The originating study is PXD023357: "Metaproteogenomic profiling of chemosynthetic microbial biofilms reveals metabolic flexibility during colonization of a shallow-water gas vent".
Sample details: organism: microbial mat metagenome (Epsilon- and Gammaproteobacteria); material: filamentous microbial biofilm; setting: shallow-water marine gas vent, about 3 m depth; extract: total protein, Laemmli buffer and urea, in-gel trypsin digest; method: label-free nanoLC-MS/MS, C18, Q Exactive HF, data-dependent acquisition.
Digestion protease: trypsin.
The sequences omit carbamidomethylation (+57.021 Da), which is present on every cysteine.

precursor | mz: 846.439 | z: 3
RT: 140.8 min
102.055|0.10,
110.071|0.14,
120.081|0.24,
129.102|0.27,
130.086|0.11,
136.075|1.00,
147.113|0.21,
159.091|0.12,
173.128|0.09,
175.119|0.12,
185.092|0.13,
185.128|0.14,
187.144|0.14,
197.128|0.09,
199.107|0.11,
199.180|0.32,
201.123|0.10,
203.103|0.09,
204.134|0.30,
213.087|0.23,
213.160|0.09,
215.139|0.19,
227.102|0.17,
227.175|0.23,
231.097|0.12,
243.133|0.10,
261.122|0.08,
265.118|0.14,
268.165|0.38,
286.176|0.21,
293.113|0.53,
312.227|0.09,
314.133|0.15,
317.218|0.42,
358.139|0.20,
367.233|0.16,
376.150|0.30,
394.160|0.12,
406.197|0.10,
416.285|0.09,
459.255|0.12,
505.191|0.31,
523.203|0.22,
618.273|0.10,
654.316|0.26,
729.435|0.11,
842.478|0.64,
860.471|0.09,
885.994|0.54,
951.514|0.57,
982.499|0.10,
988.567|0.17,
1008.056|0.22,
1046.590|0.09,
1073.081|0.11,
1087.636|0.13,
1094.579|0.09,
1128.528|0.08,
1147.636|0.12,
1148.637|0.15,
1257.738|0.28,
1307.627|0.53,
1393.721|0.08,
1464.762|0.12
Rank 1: ETYEIMSPESIGLVKDDTLVLGK, confident
Modifications: none; Chemical formula: C112H185N25O39S; Calculated monoisotopic mass: 2536.2982 Da; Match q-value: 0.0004; Measured neutral mass: 2536.295 Da; Order not fixed by the main ion series: E1-T2, P8-E9, S10-I11, G12-L13, D16-L19
Matched peaks: 136.075 immonium Y; 842.478 y(16)++; 951.514 y(18)++; 885.994 y(17)++; 293.113 YE internal; 317.218 y(3); 505.191 b(4)-H2O; 204.134 y(2); 376.150 b(3)-H2O; 1257.738 y(12); 129.102 y(1)-H2O; 213.087 b(2)-H2O; 1008.056 y(19)++; 523.203 b(4); 147.113 y(1); 215.139 TL internal; 227.102 PE internal; 988.567 y(9); 314.133 SPE internal; 265.118 TY internal; 187.144 TL-CO internal; 185.092 SP internal; 1087.636 y(10); 394.160 b(3); 231.097 b(2); 130.086 y(1)-NH3; 199.107 PE-CO internal; 729.435 y(14)++; 243.133 EI internal; 201.123 SI internal; 102.055 a(1); 618.273 b(5)-H2O; 406.197 YEI internal; 173.128 SI-CO internal; 203.103 a(2); 416.285 y(4); 860.471 y(8); 197.128 TL-H2O internal; 213.160 LV internal